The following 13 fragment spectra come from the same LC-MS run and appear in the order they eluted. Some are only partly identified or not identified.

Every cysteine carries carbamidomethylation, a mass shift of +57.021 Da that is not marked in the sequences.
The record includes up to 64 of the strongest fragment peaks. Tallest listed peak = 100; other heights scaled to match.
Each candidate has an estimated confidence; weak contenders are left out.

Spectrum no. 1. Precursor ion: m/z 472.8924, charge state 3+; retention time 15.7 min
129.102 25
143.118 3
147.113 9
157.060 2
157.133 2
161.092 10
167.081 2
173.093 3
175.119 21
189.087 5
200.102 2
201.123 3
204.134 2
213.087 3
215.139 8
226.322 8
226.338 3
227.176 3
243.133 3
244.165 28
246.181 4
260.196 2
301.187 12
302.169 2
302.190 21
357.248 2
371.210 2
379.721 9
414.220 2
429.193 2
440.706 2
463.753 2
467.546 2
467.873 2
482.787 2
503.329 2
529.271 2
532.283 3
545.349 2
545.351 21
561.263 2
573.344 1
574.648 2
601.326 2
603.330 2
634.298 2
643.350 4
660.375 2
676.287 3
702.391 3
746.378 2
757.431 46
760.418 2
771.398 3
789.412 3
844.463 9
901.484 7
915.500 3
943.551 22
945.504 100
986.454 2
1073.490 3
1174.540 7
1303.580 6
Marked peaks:
175.119 → y1+
215.139 → a2+
243.133 → b2+
302.169 → y5++
603.330 → y5+
986.454 → y8+
1073.490 → y9+
1174.540 → y10+
1303.580 → y11+
Top candidate: IETSHMDGTNRR (90%)

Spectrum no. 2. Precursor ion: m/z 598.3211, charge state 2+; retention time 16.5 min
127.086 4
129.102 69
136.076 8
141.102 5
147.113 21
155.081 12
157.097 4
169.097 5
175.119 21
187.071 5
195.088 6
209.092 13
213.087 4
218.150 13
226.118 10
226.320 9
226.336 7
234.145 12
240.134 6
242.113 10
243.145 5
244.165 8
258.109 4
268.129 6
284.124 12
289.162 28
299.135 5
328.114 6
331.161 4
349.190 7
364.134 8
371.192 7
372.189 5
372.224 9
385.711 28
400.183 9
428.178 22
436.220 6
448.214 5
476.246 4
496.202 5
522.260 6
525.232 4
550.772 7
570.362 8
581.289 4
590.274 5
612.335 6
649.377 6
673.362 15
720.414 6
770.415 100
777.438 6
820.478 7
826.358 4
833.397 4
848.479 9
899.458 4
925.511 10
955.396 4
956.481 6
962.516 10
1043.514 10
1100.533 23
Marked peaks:
129.102 → y1-H2O+
147.113 → y1+
234.145 → y2+
240.134 → b2-NH3+
962.516 → b8+
Top candidate: QKM[Oxidation]STLEKSK (60%)

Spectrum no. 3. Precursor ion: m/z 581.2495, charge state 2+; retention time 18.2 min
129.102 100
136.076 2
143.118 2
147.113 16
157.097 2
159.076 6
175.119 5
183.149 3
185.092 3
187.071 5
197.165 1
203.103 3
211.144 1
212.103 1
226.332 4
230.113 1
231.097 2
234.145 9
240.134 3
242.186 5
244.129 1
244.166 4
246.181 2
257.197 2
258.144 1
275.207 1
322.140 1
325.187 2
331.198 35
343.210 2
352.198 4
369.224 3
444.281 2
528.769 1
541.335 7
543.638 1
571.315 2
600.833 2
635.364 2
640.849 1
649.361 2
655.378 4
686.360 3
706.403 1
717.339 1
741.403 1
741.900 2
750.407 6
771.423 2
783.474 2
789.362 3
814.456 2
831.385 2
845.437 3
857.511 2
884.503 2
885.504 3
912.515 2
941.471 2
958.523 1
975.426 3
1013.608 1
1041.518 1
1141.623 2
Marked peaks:
129.102 → y1-H2O+
147.113 → y1+
159.076 → a2+
187.071 → b2+
244.166 → y2+
789.362 → y7+
975.426 → y9+
Top candidate: GEGEDEEATPK (90%)

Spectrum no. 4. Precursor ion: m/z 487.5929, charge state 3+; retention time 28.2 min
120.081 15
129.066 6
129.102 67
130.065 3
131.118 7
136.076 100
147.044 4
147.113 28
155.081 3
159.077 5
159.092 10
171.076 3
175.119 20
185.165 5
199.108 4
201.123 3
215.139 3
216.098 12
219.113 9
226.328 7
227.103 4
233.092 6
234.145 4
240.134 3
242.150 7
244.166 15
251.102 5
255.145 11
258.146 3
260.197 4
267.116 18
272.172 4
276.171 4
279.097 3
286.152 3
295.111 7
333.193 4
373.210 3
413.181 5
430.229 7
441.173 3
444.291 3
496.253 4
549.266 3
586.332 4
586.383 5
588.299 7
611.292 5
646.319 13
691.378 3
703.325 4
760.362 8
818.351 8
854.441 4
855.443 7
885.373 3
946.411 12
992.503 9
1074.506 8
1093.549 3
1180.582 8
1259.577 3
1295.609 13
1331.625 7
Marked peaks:
159.077 → b2+
175.119 → y1+
586.332 → y13++
Top candidate: TGMGGATGNKGAVAIR (60%)
Looks chimeric with: IQFKQDDGTGPEK, 3+, precursor 488.24. Ions: y1+ 147.113, b2+ 242.150, y3+ 373.210, y4+ 430.229, y6+ 588.299, y7+ 703.325, y8+ 818.351, y9+ 946.411, y10+ 1074.506

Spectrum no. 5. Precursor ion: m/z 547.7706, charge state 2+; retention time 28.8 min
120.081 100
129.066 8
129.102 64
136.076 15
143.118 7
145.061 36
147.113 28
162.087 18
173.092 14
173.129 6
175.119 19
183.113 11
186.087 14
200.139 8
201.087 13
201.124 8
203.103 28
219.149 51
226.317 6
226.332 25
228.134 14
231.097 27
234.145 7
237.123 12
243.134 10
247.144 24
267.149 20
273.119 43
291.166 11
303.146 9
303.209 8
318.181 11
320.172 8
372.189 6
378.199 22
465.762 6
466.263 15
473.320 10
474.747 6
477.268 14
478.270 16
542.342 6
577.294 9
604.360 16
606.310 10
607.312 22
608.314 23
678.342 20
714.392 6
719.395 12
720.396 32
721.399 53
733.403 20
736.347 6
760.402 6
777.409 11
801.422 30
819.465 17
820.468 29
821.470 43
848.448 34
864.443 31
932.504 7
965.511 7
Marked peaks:
129.102 → y1-H2O+
147.113 → y1+
203.103 → a2+
231.097 → b2+
473.320 → y4+
604.360 → y5+
733.403 → y6+
864.443 → y7+
Top candidate: TEMEMGLRK (90%)
Looks chimeric with: FVAVTSSNAAK, 2+, precursor 547.80. Ions: b2+ 247.144, b3+ 318.181, y6+ 577.294, y7+ 678.342, y8+ 777.409, y9+ 848.448

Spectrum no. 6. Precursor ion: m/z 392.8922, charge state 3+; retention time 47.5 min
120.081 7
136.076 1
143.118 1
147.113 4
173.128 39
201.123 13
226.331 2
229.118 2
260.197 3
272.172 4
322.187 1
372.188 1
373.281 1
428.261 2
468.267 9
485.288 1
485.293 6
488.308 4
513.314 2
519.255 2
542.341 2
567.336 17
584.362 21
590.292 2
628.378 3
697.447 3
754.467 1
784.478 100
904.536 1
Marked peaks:
120.081 → immonium F
147.113 → y1+
260.197 → y2+
372.188 → b3+
373.281 → y3+
488.308 → y4+
519.255 → b4+
590.292 → b5+
Top candidate: NKEFAVDIIK (90%)

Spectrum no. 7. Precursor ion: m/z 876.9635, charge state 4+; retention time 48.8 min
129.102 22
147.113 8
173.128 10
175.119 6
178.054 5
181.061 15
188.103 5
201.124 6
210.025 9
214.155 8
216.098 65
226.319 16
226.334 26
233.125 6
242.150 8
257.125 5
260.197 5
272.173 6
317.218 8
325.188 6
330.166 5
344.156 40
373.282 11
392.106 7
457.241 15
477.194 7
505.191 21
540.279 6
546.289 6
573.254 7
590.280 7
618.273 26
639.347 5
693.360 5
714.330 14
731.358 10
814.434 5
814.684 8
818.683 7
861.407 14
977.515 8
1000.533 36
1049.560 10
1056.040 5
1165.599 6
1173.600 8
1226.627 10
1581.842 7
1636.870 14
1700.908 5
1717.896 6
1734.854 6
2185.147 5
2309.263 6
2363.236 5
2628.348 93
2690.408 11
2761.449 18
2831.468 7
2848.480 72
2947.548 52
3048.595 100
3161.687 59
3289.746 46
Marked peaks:
173.128 → int. TV-CO
175.119 → y1+
188.103 → a2+
201.124 → int. TV
214.155 → int. QL-CO
216.098 → b2+
242.150 → int. QL
257.125 → int. QQ
272.173 → y2+
344.156 → b3+
457.241 → b4+
477.194 → int. EPSY
540.279 → b5-H2O+
639.347 → b6-H2O+
1000.533 → y9+
1173.600 → y22-NH3++
1226.627 → y11+
1636.870 → y31-NH3++
2363.236 → y22+
2690.408 → y25+
2761.449 → y26+
2831.468 → y27-NH3+
2848.480 → y27+
2947.548 → y28+
3048.595 → y29+
3161.687 → y30+
3289.746 → y31+
Top candidate: SQQLTVSAAQKPRPSSGNLLQSPEPSYGPARPR (90%)

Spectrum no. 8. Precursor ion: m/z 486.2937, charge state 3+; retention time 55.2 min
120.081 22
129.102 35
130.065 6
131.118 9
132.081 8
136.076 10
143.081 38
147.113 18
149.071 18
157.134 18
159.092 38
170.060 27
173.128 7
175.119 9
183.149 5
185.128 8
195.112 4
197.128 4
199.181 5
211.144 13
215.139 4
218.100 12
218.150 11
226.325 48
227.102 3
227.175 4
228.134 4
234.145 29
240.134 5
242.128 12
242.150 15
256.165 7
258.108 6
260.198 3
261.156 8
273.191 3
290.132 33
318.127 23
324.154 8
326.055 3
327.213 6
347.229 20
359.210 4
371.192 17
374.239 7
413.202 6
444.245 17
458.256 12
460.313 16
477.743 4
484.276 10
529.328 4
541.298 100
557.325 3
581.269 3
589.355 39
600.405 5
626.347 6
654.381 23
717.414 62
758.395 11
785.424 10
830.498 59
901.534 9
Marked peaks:
129.102 → y1-H2O+
147.113 → y1+
261.156 → y2+
327.213 → b3+
371.192 → b7-NH3++
374.239 → y3+
458.256 → b4+
529.328 → a5+
557.325 → b5+
600.405 → y5+
626.347 → b6-H2O+
758.395 → b7+
Top candidate: RAVMVSNVLLINK (90%)
Looks chimeric with: AALQELLSK, 2+, precursor 486.79. Ions: b2+ 143.081, y2+ 234.145, b3+ 256.165, y3+ 347.229, y4+ 460.313, y5+ 589.355, y6+ 717.414, y7+ 830.498, y8+ 901.534

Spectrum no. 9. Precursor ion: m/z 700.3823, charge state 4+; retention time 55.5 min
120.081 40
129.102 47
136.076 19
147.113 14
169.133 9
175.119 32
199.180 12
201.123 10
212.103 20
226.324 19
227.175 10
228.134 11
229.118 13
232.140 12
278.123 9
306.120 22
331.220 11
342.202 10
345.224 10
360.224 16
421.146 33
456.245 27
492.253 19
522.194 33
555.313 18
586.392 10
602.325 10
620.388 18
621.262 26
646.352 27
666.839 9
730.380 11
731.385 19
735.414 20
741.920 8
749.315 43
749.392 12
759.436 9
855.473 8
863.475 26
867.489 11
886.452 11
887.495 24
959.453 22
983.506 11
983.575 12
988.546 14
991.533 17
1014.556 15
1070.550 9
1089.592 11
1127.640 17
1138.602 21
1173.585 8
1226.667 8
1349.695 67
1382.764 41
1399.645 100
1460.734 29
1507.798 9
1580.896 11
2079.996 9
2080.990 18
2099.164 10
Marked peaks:
120.081 → immonium F
129.102 → y1-H2O+
147.113 → y1+
199.180 → a2+
227.175 → b2+
555.313 → b10-H2O++
855.473 → b15++
867.489 → b8+
887.495 → y8+
988.546 → y9+
1014.556 → b9+
1089.592 → y10+
1127.640 → b10+
1580.896 → b14+
Top candidate: ILRPGGCLFLKEPVETTGVNNDKIK (90%)

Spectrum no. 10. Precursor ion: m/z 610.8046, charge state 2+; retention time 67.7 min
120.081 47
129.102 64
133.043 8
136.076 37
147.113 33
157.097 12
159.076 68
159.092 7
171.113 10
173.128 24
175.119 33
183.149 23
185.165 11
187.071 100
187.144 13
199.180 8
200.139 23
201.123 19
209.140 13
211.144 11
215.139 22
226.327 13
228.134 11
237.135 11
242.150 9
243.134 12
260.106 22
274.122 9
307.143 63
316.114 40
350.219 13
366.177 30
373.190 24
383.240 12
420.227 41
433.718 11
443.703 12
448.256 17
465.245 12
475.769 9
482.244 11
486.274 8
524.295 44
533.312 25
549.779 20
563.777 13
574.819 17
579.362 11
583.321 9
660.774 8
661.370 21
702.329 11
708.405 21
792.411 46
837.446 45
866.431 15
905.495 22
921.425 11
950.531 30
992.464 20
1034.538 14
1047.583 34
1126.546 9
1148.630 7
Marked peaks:
129.102 → y1-H2O+
133.043 → immonium C(cam)
147.113 → y1+
159.076 → a2+
187.071 → b2+
307.143 → y2+
316.114 → b3+
373.190 → int. LMQ
420.227 → y3+
486.274 → int. LMQI
533.312 → y4+
661.370 → y5+
792.411 → y6+
905.495 → y7+
1034.538 → y8+
Top candidate: GEELMQILCK (99%)

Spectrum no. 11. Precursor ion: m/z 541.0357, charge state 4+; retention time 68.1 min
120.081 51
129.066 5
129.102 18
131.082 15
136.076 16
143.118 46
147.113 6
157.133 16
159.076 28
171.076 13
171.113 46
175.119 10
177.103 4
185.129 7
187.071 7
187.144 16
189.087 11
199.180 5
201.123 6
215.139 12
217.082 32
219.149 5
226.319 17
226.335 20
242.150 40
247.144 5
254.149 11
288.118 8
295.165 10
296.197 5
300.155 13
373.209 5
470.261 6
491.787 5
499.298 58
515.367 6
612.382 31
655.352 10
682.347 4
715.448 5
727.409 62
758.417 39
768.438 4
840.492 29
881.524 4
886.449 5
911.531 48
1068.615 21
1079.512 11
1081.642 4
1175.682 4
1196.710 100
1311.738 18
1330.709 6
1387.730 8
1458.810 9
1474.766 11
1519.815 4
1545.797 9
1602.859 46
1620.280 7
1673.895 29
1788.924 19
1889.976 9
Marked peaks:
120.081 → immonium F
129.102 → y1-H2O+
131.082 → a2+
147.113 → y1+
159.076 → b2+
254.149 → b3-H2O+
288.118 → int. TDA
300.155 → int. AEV
373.209 → b4+
515.367 → y4+
682.347 → int. PLRDAE
715.448 → y6+
758.417 → y13++
886.449 → y16-NH3++
1081.642 → y9-H2O+
1196.710 → y10+
1311.738 → y11+
1458.810 → y12+
1602.859 → y14+
1673.895 → y15+
1788.924 → y16+
1889.976 → y17+
Top candidate: GTITDASGFDPLRDAEVLRK (99%)
Looks chimeric with: AVAIDLPGLGR, 2+, precursor 541.32. Ions: b2+ 171.113, y1+ 175.119, b3+ 242.150, b5+ 470.261, y5+ 499.298, y6+ 612.382, y7+ 727.409, y8+ 840.492, y9+ 911.531

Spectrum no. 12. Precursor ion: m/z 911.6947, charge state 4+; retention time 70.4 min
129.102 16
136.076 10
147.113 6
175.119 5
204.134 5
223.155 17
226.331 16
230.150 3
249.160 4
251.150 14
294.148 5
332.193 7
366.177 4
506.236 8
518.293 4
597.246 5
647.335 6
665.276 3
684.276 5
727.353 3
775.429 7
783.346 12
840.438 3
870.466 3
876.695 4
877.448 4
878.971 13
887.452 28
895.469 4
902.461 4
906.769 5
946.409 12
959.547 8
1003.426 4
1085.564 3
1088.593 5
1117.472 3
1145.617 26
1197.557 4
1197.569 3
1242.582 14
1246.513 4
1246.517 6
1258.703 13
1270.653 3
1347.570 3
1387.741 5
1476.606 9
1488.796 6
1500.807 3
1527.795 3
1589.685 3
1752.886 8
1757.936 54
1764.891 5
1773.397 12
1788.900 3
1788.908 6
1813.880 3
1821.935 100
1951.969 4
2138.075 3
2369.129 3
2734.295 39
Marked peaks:
129.102 → y1-H2O+
136.076 → immonium Y
147.113 → y1+
204.134 → y2+
332.193 → y4+
366.177 → int. HID
518.293 → y6+
647.335 → y7+
775.429 → y8+
959.547 → y10+
1088.593 → y11+
1145.617 → y12+
1242.582 → y24++
1258.703 → y13+
1387.741 → y14+
1488.796 → y15+
1788.900 → y18+
1951.969 → y19+
2138.075 → y21+
2369.129 → y23+
2734.295 → y26+
Top candidate: YALSVGYRHIDCASVYGNETEIGEALKESVGAGK (99%)

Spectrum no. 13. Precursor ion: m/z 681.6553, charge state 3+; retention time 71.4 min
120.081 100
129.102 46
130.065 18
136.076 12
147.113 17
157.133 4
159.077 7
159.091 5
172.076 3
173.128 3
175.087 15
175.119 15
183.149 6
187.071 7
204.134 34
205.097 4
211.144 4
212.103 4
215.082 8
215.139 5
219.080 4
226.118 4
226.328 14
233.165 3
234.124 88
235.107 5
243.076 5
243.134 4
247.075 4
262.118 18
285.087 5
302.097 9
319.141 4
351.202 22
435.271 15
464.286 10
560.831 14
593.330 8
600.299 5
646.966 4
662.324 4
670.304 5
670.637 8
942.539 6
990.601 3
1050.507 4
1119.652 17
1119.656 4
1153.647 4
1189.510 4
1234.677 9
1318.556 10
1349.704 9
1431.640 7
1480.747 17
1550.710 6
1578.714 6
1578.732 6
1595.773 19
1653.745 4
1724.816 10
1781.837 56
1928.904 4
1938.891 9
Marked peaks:
120.081 → immonium F
129.102 → y1-H2O+
147.113 → y1+
159.077 → int. GE-CO
187.071 → int. GE
204.134 → y2+
205.097 → int. FG
215.139 → int. EL-CO
219.080 → int. DM-CO
234.124 → a2+
243.134 → int. EL
247.075 → int. DM
262.118 → b2+
302.097 → int. GED
319.141 → b3+
351.202 → y3+
464.286 → y4+
593.330 → y5+
990.601 → y8+
1119.652 → y9+
1234.677 → y10+
1349.704 → y11+
1480.747 → y12+
1578.732 → y13-NH3+
1595.773 → y13+
1724.816 → y14+
1781.837 → y15+
1928.904 → y16+
Top candidate: NFGEDMDDERLKELFGK (99%)

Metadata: Sample species: Rattus norvegicus. The digestion used trypsin. Acquisition was done on Orbitrap Exploris 480.